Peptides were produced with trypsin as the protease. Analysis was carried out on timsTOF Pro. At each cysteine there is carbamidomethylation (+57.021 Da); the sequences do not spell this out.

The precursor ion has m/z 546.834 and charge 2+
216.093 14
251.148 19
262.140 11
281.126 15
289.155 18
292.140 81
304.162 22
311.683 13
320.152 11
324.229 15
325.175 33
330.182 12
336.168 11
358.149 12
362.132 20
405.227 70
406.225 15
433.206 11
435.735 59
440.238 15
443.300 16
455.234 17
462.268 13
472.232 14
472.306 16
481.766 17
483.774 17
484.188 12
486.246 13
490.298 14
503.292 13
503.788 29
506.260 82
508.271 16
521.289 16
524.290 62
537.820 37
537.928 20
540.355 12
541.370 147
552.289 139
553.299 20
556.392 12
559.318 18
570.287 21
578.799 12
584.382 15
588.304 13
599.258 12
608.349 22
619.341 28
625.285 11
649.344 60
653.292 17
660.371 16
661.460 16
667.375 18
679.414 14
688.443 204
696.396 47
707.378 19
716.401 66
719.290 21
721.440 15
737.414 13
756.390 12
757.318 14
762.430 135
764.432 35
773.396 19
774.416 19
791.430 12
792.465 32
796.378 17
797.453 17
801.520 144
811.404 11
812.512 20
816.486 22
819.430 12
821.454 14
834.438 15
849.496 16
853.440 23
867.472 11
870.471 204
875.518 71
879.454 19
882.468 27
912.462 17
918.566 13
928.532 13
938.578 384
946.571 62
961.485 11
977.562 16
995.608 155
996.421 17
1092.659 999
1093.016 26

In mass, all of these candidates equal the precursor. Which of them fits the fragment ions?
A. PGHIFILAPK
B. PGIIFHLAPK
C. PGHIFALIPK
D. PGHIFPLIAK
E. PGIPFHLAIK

Select D (PGHIFPLIAK). Matched b and y fragment ions: 9 for A, 3 for B, 9 for C, 12 for D and 5 for E.

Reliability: 99%
Peaks accounted for: 541.370 = y5, 688.443 = y6, 801.520 = y7, 938.578 = y8, 995.608 = y9, 292.140 = b3, 405.227 = b4, 552.289 = b5, 649.344 = b6, 325.175 = b6²⁺, 762.430 = b7, 875.518 = b8, 928.532 = b9-H2O, 537.820 = p-H2O²⁺, 1092.659 = p, 324.229 = internal-PLI